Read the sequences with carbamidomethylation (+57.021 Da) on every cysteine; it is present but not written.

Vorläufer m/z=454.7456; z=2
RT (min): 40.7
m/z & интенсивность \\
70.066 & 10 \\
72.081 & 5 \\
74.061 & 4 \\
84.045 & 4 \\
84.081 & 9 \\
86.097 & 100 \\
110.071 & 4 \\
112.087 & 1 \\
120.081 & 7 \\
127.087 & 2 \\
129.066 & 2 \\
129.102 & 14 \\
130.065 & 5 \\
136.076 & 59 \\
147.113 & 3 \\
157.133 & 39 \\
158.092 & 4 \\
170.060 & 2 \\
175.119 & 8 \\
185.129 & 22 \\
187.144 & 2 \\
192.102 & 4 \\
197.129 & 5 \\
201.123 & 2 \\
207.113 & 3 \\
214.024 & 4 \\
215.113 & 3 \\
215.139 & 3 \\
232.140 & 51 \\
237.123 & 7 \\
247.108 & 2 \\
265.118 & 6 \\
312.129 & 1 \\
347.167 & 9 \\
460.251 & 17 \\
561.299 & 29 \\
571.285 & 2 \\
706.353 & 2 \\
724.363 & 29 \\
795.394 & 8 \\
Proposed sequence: LAYTIDGR
Est. probability: 99%
Could also be: none found
Mods: none; Formula: C40H65N11O13; Intensity explained: 83%; Bonds covered: 7 of 7; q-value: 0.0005
Interpreted peaks: 86.10 imm. L/I; 136.08 imm. Y; 232.14 y2; 157.13 a2; 561.30 y5; 724.36 y6; 185.13 b2; 460.25 y4; 347.17 y3; 795.39 y7; 175.12 y1; 237.12 internal YT-CO; 265.12 internal YT; 197.13 internal TI-H2O; 74.06 imm. T; 158.09 y1-NH3; 215.14 internal TI; 215.11 y2-NH3; 706.35 y6-H2O; 247.11 internal YT-H2O; 187.14 internal TI-CO; 112.09 imm. R-NH3

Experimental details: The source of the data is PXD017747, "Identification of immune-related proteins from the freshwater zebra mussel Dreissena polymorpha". Sample: Dreissena polymorpha. enzyme=trypsin. For these measurements the instrument was Q Exactive HF.